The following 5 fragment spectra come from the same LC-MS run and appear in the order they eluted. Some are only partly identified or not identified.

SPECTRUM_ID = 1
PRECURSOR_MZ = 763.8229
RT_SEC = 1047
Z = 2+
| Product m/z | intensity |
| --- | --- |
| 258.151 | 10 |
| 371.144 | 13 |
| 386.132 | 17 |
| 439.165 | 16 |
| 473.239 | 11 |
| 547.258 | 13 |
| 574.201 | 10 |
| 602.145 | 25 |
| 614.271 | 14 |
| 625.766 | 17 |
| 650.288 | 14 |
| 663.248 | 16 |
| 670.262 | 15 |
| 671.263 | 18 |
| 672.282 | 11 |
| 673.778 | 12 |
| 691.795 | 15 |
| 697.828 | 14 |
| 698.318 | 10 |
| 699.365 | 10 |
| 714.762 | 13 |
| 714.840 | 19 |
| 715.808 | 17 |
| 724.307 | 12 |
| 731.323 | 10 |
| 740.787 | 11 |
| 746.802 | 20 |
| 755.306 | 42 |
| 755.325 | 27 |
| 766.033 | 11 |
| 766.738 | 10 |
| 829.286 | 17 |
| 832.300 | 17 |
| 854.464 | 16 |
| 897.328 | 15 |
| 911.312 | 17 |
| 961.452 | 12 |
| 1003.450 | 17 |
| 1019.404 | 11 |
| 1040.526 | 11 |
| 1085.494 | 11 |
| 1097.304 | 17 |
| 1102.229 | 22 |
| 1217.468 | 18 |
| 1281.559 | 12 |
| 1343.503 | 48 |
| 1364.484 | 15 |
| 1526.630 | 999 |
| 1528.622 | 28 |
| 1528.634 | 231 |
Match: NDY[Phospho]EARPQYYK
Est. probability: 0.90
Assigned peaks: 1526.630 (precursor+), 755.306 (precursor-NH3++), 602.145 (b4+), 714.840 (precursor-H3PO4++), 1217.468 (b9+), 829.286 (b6+), 854.464 (y6+), 473.239 (y3+)

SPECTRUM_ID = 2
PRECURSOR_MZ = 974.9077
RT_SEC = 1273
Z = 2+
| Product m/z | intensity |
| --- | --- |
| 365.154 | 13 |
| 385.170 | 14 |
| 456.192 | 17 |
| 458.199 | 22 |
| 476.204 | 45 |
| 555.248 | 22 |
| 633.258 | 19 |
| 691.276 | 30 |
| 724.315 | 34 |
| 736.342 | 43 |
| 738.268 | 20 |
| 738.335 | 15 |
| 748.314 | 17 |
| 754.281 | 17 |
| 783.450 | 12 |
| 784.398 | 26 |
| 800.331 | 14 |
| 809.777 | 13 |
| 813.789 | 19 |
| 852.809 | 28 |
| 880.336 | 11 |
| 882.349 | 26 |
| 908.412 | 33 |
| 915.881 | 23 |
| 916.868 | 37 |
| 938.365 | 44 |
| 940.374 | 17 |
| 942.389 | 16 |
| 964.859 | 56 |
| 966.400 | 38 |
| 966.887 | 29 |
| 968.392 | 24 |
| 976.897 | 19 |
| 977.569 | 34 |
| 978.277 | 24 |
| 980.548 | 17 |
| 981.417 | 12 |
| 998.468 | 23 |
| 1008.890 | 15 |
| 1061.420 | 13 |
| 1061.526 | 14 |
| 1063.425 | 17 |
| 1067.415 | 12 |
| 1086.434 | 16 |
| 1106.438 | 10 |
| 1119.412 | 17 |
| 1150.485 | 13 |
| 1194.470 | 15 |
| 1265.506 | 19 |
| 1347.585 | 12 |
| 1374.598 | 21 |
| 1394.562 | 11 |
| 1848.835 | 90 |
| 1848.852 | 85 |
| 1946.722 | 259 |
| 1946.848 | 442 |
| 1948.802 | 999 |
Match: SGHSSVEDAQATM[Oxidation]ELY[Phospho]K
Est. probability: 0.65
Not ruled out: SGHSSVEDAQAT[Phospho]M[Oxidation]ELYK (0.25)
Assigned peaks, assuming the first: 1948.802 (precursor+), 966.400 (precursor-NH3++), 555.248 (b6+), 1265.506 (y10+), 633.258 (y10++), 456.192 (b5+), 1061.420 (y8-H2O+), 1150.485 (y9+), 880.336 (y6+), 1394.562 (y11+)

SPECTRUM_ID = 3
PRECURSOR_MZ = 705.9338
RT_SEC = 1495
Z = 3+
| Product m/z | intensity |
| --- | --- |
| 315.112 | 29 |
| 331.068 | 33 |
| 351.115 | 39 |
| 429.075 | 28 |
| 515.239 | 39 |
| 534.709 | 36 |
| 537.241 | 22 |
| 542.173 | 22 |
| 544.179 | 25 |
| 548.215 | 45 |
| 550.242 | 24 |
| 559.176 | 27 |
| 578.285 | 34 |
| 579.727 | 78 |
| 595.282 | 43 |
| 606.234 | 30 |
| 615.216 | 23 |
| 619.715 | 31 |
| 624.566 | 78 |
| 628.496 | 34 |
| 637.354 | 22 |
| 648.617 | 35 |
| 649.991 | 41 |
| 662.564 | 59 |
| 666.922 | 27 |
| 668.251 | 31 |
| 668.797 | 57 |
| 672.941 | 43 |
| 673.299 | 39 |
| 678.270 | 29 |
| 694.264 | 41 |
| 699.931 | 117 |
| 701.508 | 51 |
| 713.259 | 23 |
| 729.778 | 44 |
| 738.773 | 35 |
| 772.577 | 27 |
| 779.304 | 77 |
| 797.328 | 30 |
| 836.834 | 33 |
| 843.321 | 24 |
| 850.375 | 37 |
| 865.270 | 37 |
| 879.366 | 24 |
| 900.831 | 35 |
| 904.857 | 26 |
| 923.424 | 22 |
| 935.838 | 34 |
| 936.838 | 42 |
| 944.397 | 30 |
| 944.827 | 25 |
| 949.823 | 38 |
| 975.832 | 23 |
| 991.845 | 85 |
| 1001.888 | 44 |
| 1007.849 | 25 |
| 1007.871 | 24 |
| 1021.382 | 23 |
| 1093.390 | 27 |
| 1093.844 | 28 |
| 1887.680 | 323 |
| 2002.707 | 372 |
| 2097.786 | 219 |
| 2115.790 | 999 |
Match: LDSY[Phospho]VNADHDLY[Phospho]C[Carbamidomethyl]NTR
Est. probability: 0.98
Assigned peaks: 2115.790 (precursor+), 2002.707 (y15+), 1887.680 (y14+), 699.931 (precursor-H2O+++), 579.727 (y8++), 779.304 (y12++), 548.215 (b9++), 729.778 (y11++), 900.831 (y13++), 935.838 (y14-NH3++), 559.176 (b4+), 544.179 (int SY[Phospho]VN), 843.321 (b7+), 550.242 (y4+), 1021.382 (y7+)

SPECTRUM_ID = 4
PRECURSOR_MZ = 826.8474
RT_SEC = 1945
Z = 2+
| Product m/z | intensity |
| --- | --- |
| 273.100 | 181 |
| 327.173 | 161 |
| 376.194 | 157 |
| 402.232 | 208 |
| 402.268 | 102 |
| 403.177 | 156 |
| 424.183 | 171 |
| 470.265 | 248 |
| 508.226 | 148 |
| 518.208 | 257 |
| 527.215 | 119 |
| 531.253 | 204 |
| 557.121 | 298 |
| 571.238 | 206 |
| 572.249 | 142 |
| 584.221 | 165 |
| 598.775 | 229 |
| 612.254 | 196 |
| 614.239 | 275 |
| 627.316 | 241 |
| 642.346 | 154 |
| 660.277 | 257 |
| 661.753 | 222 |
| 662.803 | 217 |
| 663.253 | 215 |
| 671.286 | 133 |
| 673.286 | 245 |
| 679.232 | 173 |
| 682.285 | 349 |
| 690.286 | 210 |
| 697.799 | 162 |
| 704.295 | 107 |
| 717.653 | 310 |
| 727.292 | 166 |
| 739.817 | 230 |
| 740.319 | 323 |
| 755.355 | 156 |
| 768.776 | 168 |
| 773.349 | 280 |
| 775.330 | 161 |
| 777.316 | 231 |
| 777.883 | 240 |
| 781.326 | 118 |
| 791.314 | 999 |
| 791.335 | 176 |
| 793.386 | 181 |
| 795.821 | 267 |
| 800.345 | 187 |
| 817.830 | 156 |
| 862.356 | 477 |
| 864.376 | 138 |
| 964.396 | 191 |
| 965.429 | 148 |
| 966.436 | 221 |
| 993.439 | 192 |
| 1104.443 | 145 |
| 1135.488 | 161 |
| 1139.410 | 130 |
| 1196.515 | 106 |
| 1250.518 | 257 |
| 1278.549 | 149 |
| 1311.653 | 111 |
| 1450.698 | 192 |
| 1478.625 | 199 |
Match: VDTSQEMSFLS[Phospho]SNK
Est. probability: 0.45
Not ruled out: VDTSQEMSFLSS[Phospho]NK (0.45)
Assigned peaks, assuming the first: 791.314 (b7+), 862.356 (y7+), 660.277 (b6+), 775.330 (y6+), 403.177 (b4+), 817.830 (precursor-H2O++), 1104.443 (y9-H2O+)

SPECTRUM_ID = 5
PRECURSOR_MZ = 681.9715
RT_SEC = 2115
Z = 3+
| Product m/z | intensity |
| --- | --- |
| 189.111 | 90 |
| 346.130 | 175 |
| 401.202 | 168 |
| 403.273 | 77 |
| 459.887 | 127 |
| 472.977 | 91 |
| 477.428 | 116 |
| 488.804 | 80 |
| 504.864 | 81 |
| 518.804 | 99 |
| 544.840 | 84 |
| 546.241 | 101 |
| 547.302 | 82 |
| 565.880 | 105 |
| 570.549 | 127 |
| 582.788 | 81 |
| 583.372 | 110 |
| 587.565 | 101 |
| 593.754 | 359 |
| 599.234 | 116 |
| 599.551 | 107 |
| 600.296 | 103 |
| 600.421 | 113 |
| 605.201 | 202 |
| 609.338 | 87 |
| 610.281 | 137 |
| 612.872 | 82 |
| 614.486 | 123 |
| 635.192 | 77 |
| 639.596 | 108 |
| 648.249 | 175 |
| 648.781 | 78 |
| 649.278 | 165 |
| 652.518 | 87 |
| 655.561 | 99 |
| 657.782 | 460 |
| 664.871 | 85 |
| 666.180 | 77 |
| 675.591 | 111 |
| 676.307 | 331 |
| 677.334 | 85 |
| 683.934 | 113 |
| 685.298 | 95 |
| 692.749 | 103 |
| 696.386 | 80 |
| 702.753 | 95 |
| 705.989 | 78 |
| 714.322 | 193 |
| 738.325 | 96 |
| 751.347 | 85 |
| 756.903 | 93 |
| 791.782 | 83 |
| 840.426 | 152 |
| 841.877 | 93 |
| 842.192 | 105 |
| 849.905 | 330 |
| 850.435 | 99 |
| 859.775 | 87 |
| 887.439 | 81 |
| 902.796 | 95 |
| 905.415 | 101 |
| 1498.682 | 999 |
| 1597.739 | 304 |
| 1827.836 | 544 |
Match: SEETVAIQPDVFSHY[Phospho]NK
Est. probability: 0.90
Assigned peaks: 1498.682 (y12+), 1827.836 (y15+), 657.782 (y10++), 593.754 (y9++), 676.307 (precursor-NH3+++), 849.905 (y14++), 1597.739 (y13+), 714.322 (y11++), 346.130 (b3+), 401.202 (int ETVA), 649.278 (y10-NH3++), 840.426 (b8-H2O+), 905.415 (y15-H2O++), 546.241 (b5+), 648.781 (y10-H2O++)

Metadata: Organism(s): Homo sapiens. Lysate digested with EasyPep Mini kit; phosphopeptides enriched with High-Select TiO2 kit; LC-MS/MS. Sample conditions: strain: HEK293T; material: cell lysate; extract: TiO2 phosphopeptide enrichment. Cleaved with trypsin.